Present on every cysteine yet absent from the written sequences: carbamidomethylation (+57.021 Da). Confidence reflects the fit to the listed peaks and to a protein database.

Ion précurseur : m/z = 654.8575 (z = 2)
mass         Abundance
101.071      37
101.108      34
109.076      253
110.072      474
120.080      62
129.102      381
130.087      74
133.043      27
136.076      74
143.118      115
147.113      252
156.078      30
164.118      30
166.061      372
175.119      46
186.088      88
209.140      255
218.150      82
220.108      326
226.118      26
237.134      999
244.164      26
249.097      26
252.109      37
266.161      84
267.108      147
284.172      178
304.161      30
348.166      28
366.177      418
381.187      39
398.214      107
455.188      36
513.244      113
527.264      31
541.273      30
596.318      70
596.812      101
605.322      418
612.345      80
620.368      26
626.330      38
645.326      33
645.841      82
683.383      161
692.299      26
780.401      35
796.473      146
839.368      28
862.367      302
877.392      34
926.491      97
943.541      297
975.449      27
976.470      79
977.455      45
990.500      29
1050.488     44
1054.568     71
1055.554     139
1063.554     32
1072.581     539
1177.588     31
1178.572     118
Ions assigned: 147.113 y1, 284.172 y2, 398.214 y3, 612.345 y5, 683.383 y6, 796.473 y7, 943.541 y8, 1072.581 y9, 605.322 y10²⁺, 237.134 b2, 366.177 b3, 513.244 b4, 626.330 b5, 129.102 y1-H2O, 130.087 y1-NH3, 266.161 y2-H2O, 381.187 y3-NH3, 1054.568 y9-H2O, 1055.554 y9-NH3, 596.318 y10-H2O²⁺, 596.812 y10-NH3²⁺, 348.166 b3-H2O, 780.401 b7-H2O, 209.140 a2, 249.097 int(HE-H2O), 252.109 int(NH), 267.108 int(HE), 527.264 int(HEFL), 101.108 immonium K, 110.072 immonium H, 120.080 immonium F
Candidate: VHEFLATLNHK
Confidence: 99%
Error: +1.4 ppm
Bond coverage: 9 of 10
From protein: Biorientation of chromosomes in cell division protein 1-like 1 (BOD1L1, Q8NFC6)
Species: Homo sapiens
Precursor neutral mass: 1307.700 Da

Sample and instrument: The sample analysed here came from Homo sapiens. Recorded for this sample: run type: fraction series; strain: Hep3B; material: cells; health: hepatocellular carcinoma; method: Q Exactive, data-dependent LC-MS/MS; fraction: fraction 15. Fragmented using HCD.